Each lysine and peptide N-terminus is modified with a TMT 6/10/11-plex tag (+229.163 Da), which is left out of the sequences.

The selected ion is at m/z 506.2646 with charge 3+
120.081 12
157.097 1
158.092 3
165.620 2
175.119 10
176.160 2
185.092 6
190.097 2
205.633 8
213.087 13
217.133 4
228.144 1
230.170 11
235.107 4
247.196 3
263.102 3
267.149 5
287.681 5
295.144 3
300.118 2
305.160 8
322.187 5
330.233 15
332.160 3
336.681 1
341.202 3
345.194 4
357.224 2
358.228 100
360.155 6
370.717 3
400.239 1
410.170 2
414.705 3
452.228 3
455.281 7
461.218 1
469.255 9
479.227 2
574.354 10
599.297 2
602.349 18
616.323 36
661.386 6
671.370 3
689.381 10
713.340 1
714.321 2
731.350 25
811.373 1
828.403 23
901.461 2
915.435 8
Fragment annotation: 175.119 is y1+, 322.187 is y2+, 469.255 is y3+, 616.323 is y4+, 731.350 is y5+, 828.403 is y6+, 414.705 is y6++, 915.435 is y7+, 358.228 is b1+, 455.281 is b2+, 602.349 is b3+, 689.381 is b4+, 901.461 is b6+, 158.092 is y1-NH3+, 305.160 is y2-NH3+, 452.228 is y3-NH3+, 599.297 is y4-NH3+, 713.340 is y5-H2O+, 714.321 is y5-NH3+, 811.373 is y6-NH3+, 671.370 is b4-H2O+, 330.233 is a1+, 574.354 is a3+, 661.386 is a4+, 157.097 is internal SP-CO, 185.092 is internal SP, 213.087 is internal PD, 235.107 is internal FS, 263.102 is internal DF, 267.149 is internal FF-CO, 295.144 is internal FF, 300.118 is internal SPD, 332.160 is internal PFS, 360.155 is internal PDF, 410.170 is internal DFF, 120.081 is imm F, 230.170 is whole tag
Rank 1: QPFSPDFFFR
Confidence: very strong, 99%
Mods: only the fixed ones; Theoretical neutral mass: 1515.7713 Da; Explained intensity: 89%; Organism: Drosophila melanogaster; Observed mass: 1515.772 Da; Stretches of unproven order: none

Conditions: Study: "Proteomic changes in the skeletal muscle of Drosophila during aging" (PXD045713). Species of origin: Drosophila melanogaster. The sample: run type: fraction series; strain: w1118; material: thorax (skeletal muscle), male; mixed conditions: age 1 week and 8 weeks; fraction: 9. Digest: trypsin. The measurements used Orbitrap Fusion as the mass spectrometer and HCD for fragmentation.